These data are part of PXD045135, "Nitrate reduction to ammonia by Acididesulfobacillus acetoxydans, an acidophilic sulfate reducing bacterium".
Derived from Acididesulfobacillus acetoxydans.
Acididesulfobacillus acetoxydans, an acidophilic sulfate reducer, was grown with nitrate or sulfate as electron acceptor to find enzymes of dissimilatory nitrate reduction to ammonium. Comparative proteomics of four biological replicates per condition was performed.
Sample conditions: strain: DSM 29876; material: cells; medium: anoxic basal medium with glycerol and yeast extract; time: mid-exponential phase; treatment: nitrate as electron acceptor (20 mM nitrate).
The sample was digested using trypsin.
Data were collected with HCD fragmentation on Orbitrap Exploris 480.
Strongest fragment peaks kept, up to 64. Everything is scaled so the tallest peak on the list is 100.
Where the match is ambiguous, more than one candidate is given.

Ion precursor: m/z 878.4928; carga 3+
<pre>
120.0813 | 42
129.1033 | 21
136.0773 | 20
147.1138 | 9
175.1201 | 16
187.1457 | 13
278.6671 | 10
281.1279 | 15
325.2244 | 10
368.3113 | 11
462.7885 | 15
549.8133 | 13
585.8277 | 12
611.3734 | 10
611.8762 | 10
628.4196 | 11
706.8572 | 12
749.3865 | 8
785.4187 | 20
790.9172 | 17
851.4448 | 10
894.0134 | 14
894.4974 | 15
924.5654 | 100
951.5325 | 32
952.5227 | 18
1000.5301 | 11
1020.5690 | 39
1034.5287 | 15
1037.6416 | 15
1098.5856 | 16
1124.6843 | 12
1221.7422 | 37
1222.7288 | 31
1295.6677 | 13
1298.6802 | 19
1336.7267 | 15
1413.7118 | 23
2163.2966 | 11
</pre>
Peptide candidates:
1) VIRPEGDLAFAENPSLPAQIAGVLR [high, 90%]
Elemental formula: C118H193N33O35
Explained intensity: 48%
Protein: P-loop containing nucleoside triphosphate hydrolase (DEACI_0619, A0A8S0VVQ9)
Protein positions: 73-97
Peak identities: 175.1201 -> y1+; 628.4196 -> y6+; 924.5654 -> y9+; 462.7885 -> y9++; 1037.6416 -> y10+; 1124.6843 -> y11+; 1221.7422 -> y12+; 611.3734 -> y12++; 951.5325 -> b9+; 1098.5856 -> b10+; 1298.6802 -> b12+; 706.8572 -> b13++; 749.3865 -> b7-H2O+; 120.0813 -> imm F; 611.8762 -> y12++ M+1